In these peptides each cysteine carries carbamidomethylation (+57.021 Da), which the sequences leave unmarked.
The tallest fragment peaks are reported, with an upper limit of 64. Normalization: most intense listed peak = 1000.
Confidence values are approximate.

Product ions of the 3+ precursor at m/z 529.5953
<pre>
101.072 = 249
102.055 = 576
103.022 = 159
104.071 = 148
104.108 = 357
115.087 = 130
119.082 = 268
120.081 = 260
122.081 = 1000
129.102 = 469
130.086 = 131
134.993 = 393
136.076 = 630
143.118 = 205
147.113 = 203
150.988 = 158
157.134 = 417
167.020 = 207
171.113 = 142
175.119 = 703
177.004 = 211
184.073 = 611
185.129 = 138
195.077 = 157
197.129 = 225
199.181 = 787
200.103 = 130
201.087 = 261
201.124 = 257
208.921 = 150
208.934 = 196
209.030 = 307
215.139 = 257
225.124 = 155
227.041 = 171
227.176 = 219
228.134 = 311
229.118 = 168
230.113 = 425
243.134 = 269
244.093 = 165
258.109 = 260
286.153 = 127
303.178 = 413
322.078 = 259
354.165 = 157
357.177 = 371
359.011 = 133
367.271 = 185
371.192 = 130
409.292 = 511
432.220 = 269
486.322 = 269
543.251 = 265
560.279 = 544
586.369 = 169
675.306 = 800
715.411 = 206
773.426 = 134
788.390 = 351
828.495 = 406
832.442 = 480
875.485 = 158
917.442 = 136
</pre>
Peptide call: VQELEAELDQEQR (high)
Elemental formula: C65H107N19O27; Monoisotopic mass: 1585.7584 Da; Explained intensity: 27%; Order not fixed by the main ion series: V1-Q2, L4-E7
Annotated peaks:
y1 175.119
y2 303.178
y3 432.220
y4 560.279
y5 675.306
y6 788.390
b2 228.134
b3 357.177
y2-NH3 286.153
y4-NH3 543.251
int. QEL 371.192
imm(Q) 101.072
imm(E) 102.055

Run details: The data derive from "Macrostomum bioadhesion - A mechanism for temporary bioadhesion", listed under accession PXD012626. The biological material was derived from Macrostomum lignano. Recorded for this sample: strain: DV1. The sample was digested using trypsin. Instrument: Q Exactive; fragmentation: HCD.